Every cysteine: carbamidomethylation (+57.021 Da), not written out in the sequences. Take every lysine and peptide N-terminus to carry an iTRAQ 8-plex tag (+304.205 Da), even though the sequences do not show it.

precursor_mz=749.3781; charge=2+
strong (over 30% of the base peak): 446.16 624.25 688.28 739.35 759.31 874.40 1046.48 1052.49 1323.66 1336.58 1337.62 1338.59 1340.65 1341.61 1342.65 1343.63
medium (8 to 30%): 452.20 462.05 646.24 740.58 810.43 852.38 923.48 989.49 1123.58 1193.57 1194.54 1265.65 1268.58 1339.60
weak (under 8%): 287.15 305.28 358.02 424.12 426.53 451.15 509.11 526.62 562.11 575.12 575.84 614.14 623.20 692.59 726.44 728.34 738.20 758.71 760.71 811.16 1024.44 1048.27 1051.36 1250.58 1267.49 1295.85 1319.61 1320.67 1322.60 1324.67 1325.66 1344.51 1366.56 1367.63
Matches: {"FGDDIAEAAER": "confident"}
Chemical formula: C57[13C]7H100N17[15N]O23
Monoisotopic mass: 1496.7414 Da
Share of listed intensity explained: 51%
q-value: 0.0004
Taxon: Saccharomyces cerevisiae
Precursor neutral mass: 1496.742 Da
Labelled peaks:
287.15  y2-NH3
446.16  y4
452.20  b1
575.12  y5
624.25  b3
646.24  y6
739.35  b4
759.31  y7
852.38  b5
874.40  y8
923.48  b6
989.49  y9
1024.44  a7
1046.48  y10
1052.49  b7
1123.58  b8
1194.54  b9
1323.66  b10
1324.67  b10 iso1

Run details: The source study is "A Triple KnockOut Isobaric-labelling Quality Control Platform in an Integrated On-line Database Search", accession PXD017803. Species of origin: Saccharomyces cerevisiae. The study presents a quality control platform for isobaric-tag (TMTpro) quantification built on a Triple Knock-Out yeast digest standard, in which knockout channels reveal ratio compression from ion interference. Labelled standard digests are acquired with different acquisition methods to compare interference and instrument performance. Proteins were subjected to digestion with trypsin. How were the ions fragmented? By CID. Fragment m/z values are accurate only to about 0.5.